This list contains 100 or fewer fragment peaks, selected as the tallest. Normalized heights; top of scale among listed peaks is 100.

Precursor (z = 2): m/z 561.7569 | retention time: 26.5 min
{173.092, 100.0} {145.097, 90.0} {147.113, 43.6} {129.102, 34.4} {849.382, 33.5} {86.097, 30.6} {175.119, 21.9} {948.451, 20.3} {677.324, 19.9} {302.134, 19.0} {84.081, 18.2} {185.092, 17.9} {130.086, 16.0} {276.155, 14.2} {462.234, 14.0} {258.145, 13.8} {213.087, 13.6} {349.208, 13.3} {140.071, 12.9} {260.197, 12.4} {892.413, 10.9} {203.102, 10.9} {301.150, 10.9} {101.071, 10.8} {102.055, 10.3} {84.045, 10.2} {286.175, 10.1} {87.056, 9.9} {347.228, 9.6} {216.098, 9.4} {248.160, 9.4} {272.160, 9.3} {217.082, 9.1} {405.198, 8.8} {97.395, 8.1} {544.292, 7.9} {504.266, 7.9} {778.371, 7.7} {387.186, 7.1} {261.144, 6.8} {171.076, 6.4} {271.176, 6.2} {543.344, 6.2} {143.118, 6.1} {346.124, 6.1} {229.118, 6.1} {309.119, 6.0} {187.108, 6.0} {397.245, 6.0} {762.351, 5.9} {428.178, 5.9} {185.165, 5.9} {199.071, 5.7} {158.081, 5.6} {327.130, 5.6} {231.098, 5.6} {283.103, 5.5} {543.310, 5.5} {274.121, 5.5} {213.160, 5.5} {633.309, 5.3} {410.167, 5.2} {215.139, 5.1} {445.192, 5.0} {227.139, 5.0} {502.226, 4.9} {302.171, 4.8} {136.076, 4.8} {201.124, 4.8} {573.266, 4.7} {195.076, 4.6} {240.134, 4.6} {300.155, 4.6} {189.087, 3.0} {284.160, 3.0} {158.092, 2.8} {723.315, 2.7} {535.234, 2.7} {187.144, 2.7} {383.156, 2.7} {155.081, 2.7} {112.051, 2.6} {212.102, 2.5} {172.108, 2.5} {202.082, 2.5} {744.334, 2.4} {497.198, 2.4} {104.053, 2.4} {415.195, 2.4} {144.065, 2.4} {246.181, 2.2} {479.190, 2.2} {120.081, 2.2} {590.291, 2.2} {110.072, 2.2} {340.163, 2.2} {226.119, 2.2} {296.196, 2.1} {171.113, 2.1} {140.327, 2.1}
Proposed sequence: ETNTSQWEK (prob. 99%)
Mods: none | Calculated mass: 1121.4989 Da | Intensity explained: 29% | Bond coverage: 7 of 8 | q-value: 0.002 | Protein: Peptidyl-prolyl cis-trans isomerase (PLOB_00009549, A0ABN8QUY8) | Position in protein: 25-33 | Taxon: Porites lobata | Precursor neutral mass: 1121.499 Da | Order not fixed by the main ion series: E1-T2
Peaks accounted for:
y1	147.113
y1-H2O	129.102
y5	677.324
imm. K-NH3	84.081
y1-NH3	130.086
y2	276.155
y3	462.234
y2-H2O	258.145
b2-H2O	213.087
y7	892.413
a2	203.102
imm. Q	101.071
a1	102.055
imm. E-H2O	84.045
imm. N	87.056
y6	778.371
b4-H2O	428.178
b3-H2O	327.130
b2	231.098
y4-NH3	573.266
y4	590.291

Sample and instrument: The material is from Porites lobata. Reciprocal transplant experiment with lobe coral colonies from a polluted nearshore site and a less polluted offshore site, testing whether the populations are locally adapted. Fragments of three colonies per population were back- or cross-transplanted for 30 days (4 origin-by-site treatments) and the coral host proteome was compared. Recorded for this sample: material: coral fragment; extract: host S9 post-mitochondrial protein fraction, tryptic digest. The proteins had been digested by trypsin. Instrument: Q Exactive, HCD.